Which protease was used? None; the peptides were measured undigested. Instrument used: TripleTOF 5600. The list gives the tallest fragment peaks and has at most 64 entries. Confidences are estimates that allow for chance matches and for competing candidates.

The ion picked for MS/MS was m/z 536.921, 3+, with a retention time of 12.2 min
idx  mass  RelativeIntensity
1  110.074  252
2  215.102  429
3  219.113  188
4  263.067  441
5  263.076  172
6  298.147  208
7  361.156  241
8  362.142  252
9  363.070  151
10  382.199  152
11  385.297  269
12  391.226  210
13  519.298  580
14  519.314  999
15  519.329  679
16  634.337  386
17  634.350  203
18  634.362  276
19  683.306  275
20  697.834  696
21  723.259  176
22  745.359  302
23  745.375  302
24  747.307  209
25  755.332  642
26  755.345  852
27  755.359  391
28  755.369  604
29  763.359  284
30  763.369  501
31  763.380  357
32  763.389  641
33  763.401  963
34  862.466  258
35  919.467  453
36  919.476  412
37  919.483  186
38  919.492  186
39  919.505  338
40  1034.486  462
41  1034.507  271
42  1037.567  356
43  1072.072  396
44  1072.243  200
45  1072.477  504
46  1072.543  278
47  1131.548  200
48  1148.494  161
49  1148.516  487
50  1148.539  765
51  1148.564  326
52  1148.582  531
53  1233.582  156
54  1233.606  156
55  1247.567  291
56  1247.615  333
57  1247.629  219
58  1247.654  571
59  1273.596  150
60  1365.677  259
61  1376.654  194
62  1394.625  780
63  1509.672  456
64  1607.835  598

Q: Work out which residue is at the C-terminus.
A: K = lysine.

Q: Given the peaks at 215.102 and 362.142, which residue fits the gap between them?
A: That is a gap of 147.040, so it matches methionine (M) with oxidation (residue mass 147.035).

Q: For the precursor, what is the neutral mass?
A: The neutral mass is 1607.741 Da, from (m/z − 1.00728) × 3.

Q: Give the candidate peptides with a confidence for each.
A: VDM(+15.99)VNDGVEDLRCK
Posterior probability: 99%

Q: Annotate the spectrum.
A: 519.314: y4, 634.337: y5, 763.380: y6, 382.199: y6++, 862.466: y7, 919.467: y8, 1034.486: y9, 1148.539: y10, 1247.615: y11, 1394.625: y12, 697.834: y12++, 1509.672: y13, 755.332: y13++, 215.102: b2, 362.142: b3, 747.307: b7, 745.359: y6-H2O, 1131.548: y10-NH3, 1376.654: y12-H2O, 683.306: b7-CH4SO, 361.156: M(+15.99)VN internal

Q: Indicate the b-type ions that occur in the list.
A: b2, b3 and b7.

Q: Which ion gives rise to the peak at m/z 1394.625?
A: m/z 1394.625 is identified as y12, representing the last 12 residues (MVNDGVEDLRCK), charge 1+.